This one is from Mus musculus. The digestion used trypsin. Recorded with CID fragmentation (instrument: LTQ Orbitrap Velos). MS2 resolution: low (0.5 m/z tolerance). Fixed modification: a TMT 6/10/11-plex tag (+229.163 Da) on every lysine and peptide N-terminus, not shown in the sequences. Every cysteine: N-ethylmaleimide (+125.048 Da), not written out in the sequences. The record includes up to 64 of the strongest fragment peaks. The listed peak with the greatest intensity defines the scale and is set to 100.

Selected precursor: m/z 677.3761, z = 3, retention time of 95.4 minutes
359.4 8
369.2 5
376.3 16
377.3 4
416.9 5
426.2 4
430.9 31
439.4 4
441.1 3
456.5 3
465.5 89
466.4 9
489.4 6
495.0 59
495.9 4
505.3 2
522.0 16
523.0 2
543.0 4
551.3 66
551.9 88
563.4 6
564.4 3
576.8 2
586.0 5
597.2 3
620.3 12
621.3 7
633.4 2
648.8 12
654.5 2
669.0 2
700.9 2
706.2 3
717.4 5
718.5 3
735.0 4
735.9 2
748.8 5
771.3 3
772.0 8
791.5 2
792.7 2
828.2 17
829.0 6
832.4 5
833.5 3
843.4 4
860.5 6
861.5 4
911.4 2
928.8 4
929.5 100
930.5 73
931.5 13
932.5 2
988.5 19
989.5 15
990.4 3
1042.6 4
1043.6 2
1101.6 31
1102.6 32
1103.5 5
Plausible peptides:
- GYLGPE(+14.02)QLPDCLK (90%)
Elemental formula: C87[13C]8H150N18[15N]2O26S
Theoretical neutral mass: 2029.0960 Da
Error: +5.2 ppm
Intensity explained: 68%
Backbone bonds with an ion: 8 of 12
Organism: Mus musculus
Precursor neutral mass: 2029.106 Da
Order not fixed by the main ion series: G1-L3, P5-E6, D10-C11
Annotated peaks: y_3²⁺ or b_5²⁺ 359.4; y_1 376.3; y_1+i 377.3; b_6²⁺ 430.9; y_5²⁺ 465.5; y_2 489.4; b_7²⁺ 495.0; y_6²⁺ 522.0; b_8²⁺ 551.3; b_3 563.4; y_7²⁺ 586.0; b_4 620.3; b_12²⁺ 828.2; y_4 832.4; y_4+i 833.5; b_6 860.5; b_6+i 861.5; y_5 929.5; y_5+i 930.5; b_7 988.5; b_7+i 989.5; y_6 1042.6; y_6+i 1043.6; b_8 1101.6